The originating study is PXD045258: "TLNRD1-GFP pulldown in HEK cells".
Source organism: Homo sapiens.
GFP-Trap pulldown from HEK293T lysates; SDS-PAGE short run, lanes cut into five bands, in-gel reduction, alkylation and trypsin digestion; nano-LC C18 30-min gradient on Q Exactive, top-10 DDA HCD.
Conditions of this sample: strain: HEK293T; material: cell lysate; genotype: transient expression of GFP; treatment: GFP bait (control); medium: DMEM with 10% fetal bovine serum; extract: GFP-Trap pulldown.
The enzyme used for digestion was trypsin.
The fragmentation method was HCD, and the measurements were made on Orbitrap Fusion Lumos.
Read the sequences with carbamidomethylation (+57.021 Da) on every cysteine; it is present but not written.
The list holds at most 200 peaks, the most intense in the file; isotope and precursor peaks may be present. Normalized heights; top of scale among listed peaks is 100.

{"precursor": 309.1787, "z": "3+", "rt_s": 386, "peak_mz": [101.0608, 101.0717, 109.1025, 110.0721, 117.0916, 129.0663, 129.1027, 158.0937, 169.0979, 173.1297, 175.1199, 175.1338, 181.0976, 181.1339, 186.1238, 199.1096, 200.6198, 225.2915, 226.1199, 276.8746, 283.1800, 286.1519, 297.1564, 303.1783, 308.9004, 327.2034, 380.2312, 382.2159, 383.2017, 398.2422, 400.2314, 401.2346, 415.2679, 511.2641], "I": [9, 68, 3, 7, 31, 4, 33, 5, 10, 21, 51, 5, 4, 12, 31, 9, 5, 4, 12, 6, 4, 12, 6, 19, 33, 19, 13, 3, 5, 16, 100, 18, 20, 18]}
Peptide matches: {"KTPAQPQR": "very high, 99%"}
Modified residues: none
Intensity explained: 63%
Bond coverage: 5 of 7
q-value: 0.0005
From protein: Targeting protein for Xklp2 (TPX2, Q9ULW0)
Measured neutral mass: 924.514 Da
Residues whose order the peaks leave open: K1-P3
Peak identities:
175.1199	y1+
303.1783	y2+
400.2314	y3+
200.6198	y3++
327.2034	b3+
398.2422	b4+
158.0937	y1-NH3+
286.1519	y2-NH3+
383.2017	y3-NH3+
511.2641	y4-NH3+
380.2312	b4-H2O+
169.0979	int. PA
181.0976	int. TP-H2O
199.1096	int. TP
226.1199	int. QP
297.1564	int. PAQ
101.0717	imm. Q
401.2346	y3+ isotope